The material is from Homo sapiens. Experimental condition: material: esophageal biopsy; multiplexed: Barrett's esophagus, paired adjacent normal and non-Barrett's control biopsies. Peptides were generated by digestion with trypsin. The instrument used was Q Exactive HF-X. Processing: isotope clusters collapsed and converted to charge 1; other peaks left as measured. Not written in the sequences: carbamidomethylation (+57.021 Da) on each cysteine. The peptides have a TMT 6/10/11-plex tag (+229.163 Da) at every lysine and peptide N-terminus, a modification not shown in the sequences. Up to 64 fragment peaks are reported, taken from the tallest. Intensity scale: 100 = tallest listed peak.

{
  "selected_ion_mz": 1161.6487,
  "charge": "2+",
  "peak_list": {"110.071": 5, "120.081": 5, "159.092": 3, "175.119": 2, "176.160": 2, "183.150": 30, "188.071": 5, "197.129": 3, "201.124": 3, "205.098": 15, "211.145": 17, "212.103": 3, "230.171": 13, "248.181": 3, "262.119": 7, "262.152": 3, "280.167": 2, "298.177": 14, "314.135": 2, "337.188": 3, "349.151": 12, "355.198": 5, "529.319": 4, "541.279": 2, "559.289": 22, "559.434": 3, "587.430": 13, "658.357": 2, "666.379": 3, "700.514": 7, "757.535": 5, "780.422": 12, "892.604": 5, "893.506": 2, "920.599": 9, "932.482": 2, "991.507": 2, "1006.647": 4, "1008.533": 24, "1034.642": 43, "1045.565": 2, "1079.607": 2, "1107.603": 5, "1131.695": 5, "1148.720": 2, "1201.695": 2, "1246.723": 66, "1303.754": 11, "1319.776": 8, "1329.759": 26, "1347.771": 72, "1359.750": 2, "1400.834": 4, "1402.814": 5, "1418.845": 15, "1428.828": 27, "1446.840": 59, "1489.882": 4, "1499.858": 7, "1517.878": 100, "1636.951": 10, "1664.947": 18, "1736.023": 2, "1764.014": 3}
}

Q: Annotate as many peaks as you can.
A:
b10: 1517.88
b8: 1347.77
b7: 1246.72
b9: 1446.84
b5: 1034.64
PI-CO internal: 183.15
b9-H2O: 1428.83
b8-H2O: 1329.76
y5: 559.29
b11: 1664.95
PI internal: 211.15
a9: 1418.85
y1: 205.10
PIS internal: 298.18
b1: 587.43
cleaved tag: 230.17
y3: 349.15
a11: 1636.95
b4: 920.60
a8: 1319.78
b10-H2O: 1499.86
y2: 262.12
b2: 700.51
Imm-F: 120.08
PISG internal: 355.20
b6: 1131.70
b3: 757.54
a4: 892.60
a10: 1489.88
a5: 1006.65
b12: 1764.01
Imm-W: 159.09
VP internal: 197.13
TV internal: 201.12
NP internal: 212.10
a1: 559.43
PDT internal: 314.14
PIS-H2O internal: 280.17
y5-H2O: 541.28
y6: 658.36
a12: 1736.02

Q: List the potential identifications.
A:
1) KIGYNPDTVAFVPISGW (99%)